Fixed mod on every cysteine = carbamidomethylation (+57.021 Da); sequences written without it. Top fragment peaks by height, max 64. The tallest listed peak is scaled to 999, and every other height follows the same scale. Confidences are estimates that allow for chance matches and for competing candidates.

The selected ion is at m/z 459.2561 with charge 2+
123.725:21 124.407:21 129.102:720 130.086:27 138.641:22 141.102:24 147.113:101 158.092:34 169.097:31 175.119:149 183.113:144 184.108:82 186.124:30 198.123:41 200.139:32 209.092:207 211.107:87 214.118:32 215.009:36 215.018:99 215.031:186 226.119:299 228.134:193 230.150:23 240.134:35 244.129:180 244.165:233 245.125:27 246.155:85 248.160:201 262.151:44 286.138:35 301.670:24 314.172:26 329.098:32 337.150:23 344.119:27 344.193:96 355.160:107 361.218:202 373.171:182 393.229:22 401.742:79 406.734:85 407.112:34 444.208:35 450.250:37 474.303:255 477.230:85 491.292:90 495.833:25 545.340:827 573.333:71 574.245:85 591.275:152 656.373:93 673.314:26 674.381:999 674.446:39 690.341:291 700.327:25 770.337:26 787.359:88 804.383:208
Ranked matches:
* DKEAIVSR - 0.99
Modifications: none
Theoretical neutral mass: 916.4978 Da
Mass error: -0.2 ppm
Matched intensity: 46%
Bonds covered: 7 of 7
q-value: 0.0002
Source protein: L-seryl-tRNA(Sec) selenium transferase (selA, B9L5S9)
Residues whose order the peaks leave open: none
Ion assignments: 674.381 [y6] | 545.340 [y5] | 226.119 [b2-H2O] | 474.303 [y4] | 361.218 [y3] | 373.171 [b3] | 244.129 [b2] | 175.119 [y1] | 355.160 [b3-H2O] | 344.193 [y3-NH3] | 401.742 [y7 2+] | 262.151 [y2] | 450.250 [p-H2O 2+] | 444.208 [b4] | 158.092 [y1-NH3] | 245.125 [y2-NH3] | 314.172 [int(EAI)] | 393.229 [y7-NH3 2+]

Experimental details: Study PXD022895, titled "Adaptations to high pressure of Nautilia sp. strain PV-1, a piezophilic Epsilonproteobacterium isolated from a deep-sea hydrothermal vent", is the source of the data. The specimen is from Nautilia sp. PV-1. Sample details: strain: PV-1; material: cells; genome: NZ_CP026530. Proteins were subjected to digestion with trypsin. The spectra were recorded on Q Exactive HF.